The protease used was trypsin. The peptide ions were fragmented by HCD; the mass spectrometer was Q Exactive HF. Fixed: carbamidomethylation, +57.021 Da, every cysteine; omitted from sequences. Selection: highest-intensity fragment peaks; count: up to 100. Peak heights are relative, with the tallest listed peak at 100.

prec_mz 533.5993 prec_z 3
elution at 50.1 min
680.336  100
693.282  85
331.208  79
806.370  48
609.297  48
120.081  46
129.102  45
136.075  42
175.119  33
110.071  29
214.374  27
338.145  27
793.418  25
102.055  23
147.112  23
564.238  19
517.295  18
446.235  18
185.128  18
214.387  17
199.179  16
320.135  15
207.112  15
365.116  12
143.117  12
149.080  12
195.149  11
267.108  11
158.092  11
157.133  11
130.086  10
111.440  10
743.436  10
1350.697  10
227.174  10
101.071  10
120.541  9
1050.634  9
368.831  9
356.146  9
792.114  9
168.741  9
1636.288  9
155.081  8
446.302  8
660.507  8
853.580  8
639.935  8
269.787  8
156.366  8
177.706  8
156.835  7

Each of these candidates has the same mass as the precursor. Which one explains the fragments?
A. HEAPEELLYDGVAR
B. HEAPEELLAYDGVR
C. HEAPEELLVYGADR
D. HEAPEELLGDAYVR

Result: B, HEAPEELLAYDGVR. b and y ions matched: 8 for A, 11 for B, 8 for C and 8 for D.

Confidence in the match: confident, 99%
Matched peaks: 102.055 (imm(E)); 110.071 (imm(H)); 136.075 (imm(Y)); 157.133 (internal LA-CO); 158.092 (y(1)-NH3); 175.119 (y(1)); 185.128 (internal LA); 199.179 (internal LL-CO); 227.174 (internal LL); 267.108 (b(2)); 320.135 (b(3)-H2O); 331.208 (y(3)); 338.145 (b(3)); 356.146 (internal PEE); 446.235 (y(4)); 564.238 (b(5)); 609.297 (y(5)); 680.336 (y(6)); 693.282 (b(6)); 793.418 (y(7)); 806.370 (b(7))